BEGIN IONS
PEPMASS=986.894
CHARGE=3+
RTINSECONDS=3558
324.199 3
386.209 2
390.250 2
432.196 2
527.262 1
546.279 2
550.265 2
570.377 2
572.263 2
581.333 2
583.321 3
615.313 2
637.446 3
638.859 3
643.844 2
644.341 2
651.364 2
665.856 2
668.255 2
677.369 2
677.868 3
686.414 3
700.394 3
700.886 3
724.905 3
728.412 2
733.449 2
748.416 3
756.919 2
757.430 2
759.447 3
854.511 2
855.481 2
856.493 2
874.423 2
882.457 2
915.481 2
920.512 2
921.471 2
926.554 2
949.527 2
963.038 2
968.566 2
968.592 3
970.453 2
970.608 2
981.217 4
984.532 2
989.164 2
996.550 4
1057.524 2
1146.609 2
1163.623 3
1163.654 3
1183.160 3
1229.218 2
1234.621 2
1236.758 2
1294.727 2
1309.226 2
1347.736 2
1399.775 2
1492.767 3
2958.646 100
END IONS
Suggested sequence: KEINLSGIIPGNYIVAIETTTQTINKK (fairly confident)
Calculated monoisotopic mass: 2957.6437 Da
Bond coverage: 9 of 26
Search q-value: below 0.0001
Protein's organism: Chryseobacterium nematophagum
Precursor neutral mass: 2957.660 Da
Interpreted peaks: y10 1163.62; y11^2+ 638.86; y12 1347.74; y24^2+ 1294.73; b8 855.48; b9 968.57; b13 1399.78; b13^2+ 700.39; b14^2+ 756.92; b18^2+ 963.04; y10-NH3 1146.61; y12-NH3^2+ 665.86; b5-NH3 581.33; b14-NH3^2+ 748.42; precursor-NH3^3+ 981.22; precursor 2958.65

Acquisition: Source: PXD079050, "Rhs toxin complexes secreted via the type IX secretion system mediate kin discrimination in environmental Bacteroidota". The sample material stems from Chryseobacterium nematophagum. The sample: material: culture supernatant (secreted proteins); genotype: wild type; time: overnight culture; extract: TCA precipitation. Proteins were subjected to digestion with trypsin. Acquisition instrument: timsTOF HT.